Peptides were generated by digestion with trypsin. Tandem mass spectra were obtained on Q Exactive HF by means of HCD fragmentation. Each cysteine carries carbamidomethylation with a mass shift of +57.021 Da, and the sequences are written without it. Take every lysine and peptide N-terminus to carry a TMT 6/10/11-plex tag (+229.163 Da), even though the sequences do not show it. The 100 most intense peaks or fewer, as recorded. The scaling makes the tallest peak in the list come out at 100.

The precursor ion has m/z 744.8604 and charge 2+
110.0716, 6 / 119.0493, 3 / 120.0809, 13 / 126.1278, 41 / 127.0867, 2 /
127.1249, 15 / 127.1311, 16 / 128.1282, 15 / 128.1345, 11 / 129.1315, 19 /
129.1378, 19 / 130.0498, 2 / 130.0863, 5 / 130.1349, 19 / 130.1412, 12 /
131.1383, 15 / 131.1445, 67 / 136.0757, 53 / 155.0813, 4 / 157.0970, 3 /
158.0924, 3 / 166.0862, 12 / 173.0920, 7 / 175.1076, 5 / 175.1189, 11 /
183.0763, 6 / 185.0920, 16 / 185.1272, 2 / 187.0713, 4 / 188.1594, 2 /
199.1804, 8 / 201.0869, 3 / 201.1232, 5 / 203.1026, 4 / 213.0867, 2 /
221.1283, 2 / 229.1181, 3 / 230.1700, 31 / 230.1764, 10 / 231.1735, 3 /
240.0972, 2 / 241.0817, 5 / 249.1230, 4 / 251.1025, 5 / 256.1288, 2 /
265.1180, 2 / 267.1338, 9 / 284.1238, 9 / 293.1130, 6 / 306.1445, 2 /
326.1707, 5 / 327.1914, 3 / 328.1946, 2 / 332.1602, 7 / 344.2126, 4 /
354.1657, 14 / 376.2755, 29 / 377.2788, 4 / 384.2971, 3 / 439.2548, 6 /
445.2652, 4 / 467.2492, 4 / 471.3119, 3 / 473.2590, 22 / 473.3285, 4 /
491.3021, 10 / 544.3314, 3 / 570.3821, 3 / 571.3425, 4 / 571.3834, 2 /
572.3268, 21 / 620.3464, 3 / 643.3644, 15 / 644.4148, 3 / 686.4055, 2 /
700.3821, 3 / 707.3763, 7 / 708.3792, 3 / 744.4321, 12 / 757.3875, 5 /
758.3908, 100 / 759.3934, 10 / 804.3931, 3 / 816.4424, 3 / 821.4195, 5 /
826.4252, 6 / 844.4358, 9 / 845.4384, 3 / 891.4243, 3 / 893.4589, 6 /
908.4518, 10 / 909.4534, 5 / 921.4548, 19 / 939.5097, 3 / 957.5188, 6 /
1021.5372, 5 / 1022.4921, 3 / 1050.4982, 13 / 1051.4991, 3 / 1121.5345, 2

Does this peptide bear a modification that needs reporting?
Negative.

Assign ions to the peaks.
imm. F	120.0809
reporter	126.1278
reporter	127.1249
reporter	127.1311
reporter	128.1282
reporter	128.1345
reporter	129.1315
reporter	129.1378
reporter	130.1349
reporter	130.1412
reporter	131.1383
reporter	131.1445
imm. Y	136.0757
internal AT-18	155.0813
y1	166.0862
internal AT	173.0920
internal TT-28	175.1076
internal EA-18	183.0763
internal TT-18	185.0920
internal AD	187.0713
internal EA	201.0869
internal EV-28	201.1232
internal TT	203.1026
internal EV	229.1181
tag ion	230.1700
tag ion isotope	231.1735
y2-18	249.1230
internal YE-28	265.1180
y2	267.1338
internal YE	293.1130
b1	344.2126
a2	445.2652
b2	473.2590
a3	544.3314
b3	572.3268
b4	643.3644
b5	758.3908
b5 isotope	759.3934
a6	893.4589
b6	921.4548
b7	1050.4982
b7 isotope	1051.4991
b8	1121.5345

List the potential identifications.
NEVADYEATTF (near certain, 99%)

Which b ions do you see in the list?
b1, b2, b3, b4, b5, b6, b7 and b8.